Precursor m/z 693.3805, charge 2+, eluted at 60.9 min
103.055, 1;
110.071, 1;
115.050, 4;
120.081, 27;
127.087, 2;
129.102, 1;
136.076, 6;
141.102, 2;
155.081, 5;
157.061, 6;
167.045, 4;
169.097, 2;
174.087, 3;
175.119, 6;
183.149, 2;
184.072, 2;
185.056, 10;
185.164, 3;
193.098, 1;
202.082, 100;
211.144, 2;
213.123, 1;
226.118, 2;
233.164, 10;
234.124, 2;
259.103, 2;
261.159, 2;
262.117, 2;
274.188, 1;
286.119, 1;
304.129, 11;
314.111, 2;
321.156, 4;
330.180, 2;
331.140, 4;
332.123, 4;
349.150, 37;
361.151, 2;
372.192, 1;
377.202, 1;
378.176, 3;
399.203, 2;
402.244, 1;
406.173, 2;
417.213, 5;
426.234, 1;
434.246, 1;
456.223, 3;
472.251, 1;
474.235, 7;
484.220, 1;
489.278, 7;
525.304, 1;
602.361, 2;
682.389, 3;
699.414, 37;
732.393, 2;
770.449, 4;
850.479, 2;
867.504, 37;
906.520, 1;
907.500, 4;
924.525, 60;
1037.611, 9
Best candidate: SNFIGPAPLSQVR
Match confidence: 0.99
Modifications: none; Molecular formula: C62H100N18O18; Monoisotopic mass: 1384.7463 Da; Mass error: +0.1 ppm; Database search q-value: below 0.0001; From protein: succinate dehydrogenase (BG04_1714, A0A0B6AAH0); Residues: 176-188; Species: Priestia megaterium; Neutral mass: 1384.746 Da; Order taken from the database: S1-N2
Peak assignments: 175.119 y1, 274.188 y2, 402.244 y3, 489.278 y4, 602.361 y5, 699.414 y6, 770.449 y7, 867.504 y8, 924.525 y9, 1037.611 y10, 202.082 b2, 349.150 b3, 472.251 y4-NH3, 682.389 y6-NH3, 850.479 y8-NH3, 906.520 y9-H2O, 907.500 y9-NH3, 184.072 b2-H2O, 185.056 b2-NH3, 331.140 b3-H2O, 332.123 b3-NH3, 174.087 a2, 321.156 a3, 127.087 int(GP-CO), 141.102 int(PA-CO), 155.081 int(GP), 169.097 int(PA), 183.149 int(PL-CO), 211.144 int(PL), 226.118 int(GPA), 233.164 int(FI-CO), 234.124 int(NF-CO), 261.159 int(FI), 262.117 int(NF), 426.234 int(PLSQ), 525.304 int(PLSQV), 120.081 imm(F)

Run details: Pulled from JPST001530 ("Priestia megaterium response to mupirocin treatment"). Sample species: Priestia megaterium NBRC 15308 = ATCC 14581. Peptides were generated by digestion with trypsin. The instrument in this experiment was Q Exactive.